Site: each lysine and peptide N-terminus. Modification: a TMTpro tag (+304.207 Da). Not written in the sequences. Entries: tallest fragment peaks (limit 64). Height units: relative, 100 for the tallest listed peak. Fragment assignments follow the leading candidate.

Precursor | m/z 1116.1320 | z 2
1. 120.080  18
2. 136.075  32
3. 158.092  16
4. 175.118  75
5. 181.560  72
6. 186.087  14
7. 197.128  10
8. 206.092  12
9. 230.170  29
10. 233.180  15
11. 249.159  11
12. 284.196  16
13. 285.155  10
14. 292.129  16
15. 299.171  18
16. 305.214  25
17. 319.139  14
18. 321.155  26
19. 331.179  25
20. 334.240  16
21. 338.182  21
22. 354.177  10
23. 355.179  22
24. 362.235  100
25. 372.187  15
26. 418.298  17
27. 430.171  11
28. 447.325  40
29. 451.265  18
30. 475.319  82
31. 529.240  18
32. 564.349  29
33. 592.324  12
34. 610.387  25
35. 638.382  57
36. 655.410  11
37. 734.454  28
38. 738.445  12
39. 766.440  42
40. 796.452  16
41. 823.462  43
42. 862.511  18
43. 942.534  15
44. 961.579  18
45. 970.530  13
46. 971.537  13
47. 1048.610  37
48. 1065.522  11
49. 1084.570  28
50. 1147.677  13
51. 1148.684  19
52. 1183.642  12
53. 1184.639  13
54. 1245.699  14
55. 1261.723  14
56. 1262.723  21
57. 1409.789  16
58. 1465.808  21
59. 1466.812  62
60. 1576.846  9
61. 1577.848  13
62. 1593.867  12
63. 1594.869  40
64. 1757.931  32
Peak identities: 120.080 imm F, 136.075 imm Y, 158.092 y1-NH3, 175.118 y1, 186.087 internal QG, 284.196 internal GII, 285.155 internal VQG, 292.129 internal YQ, 299.171 internal QGI, 305.214 whole tag, 319.139 internal GFN, 321.155 y2-NH3, 334.240 a1, 338.182 y2, 362.235 b1, 372.187 internal SVQG, 447.325 a2, 451.265 y3, 475.319 b2, 564.349 y4, 610.387 a3, 638.382 b3, 734.454 y6, 738.445 a4, 766.440 b4, 823.462 b5, 862.511 y7, 942.534 a6, 961.579 y8, 970.530 b6, 971.537 b6 isotope, 1048.610 y9, 1084.570 b7, 1147.677 y10, 1183.642 b8, 1184.639 b8 isotope, 1261.723 y11, 1262.723 y11 isotope, 1465.808 y13, 1576.846 y14-NH3, 1577.848 y14-NH3 isotope, 1593.867 y14
Putative peptide: GLYQGFNVSVQGIIIYR
How sure: 0.99
Mods: only the fixed ones
Chemical formula: C98[13C]7H164N24[15N]2O27
Calculated mass: 2230.2435 Da
Bond coverage: 15 of 16
Neutral mass: 2230.249 Da
Residues the ladder does not order: G12-I13

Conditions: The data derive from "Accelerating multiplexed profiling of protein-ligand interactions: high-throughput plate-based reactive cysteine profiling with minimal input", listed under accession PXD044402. Derived from Homo sapiens. The proteins were cleaved with trypsin. Acquisition details: instrument Orbitrap Eclipse, fragmentation HCD.